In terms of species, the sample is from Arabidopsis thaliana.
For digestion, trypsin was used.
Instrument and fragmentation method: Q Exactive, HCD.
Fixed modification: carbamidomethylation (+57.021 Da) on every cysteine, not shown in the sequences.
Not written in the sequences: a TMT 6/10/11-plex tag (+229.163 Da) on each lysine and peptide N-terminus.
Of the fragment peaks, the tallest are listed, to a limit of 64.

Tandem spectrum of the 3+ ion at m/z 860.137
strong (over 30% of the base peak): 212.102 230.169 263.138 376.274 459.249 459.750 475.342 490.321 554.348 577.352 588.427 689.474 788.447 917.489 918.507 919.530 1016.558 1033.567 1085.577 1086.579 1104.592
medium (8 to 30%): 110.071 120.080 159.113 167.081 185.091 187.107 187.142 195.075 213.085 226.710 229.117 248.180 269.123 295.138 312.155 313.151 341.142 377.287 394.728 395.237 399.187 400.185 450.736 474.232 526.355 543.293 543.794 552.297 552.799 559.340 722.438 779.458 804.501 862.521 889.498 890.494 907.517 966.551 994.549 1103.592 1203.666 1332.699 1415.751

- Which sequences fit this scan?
    FISPNEVSVETIDGGN[Deamidated]TIVK | almost certain, 98%

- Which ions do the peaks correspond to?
  imm. F = 120.080, int(VS-CO) = 159.113, int(SP-H2O) = 167.081, int(SP) = 185.091, int(VS) = 187.107, int(PN) = 212.102, int(EV) = 229.117, cleaved tag = 230.169, int(PNE) = 341.142, y1 = 376.274, y2 = 475.342, b2 = 490.321, b3-H2O = 559.340, b3 = 577.352, y3 = 588.427, y4 = 689.474, b5 = 788.447, y5 = 804.501, a6 = 889.498, b6 = 917.489, b7 = 1016.558, y8 = 1033.567, b8-H2O = 1085.577, b8-H2O 13C = 1086.579, b8 = 1103.592, b8 13C = 1104.592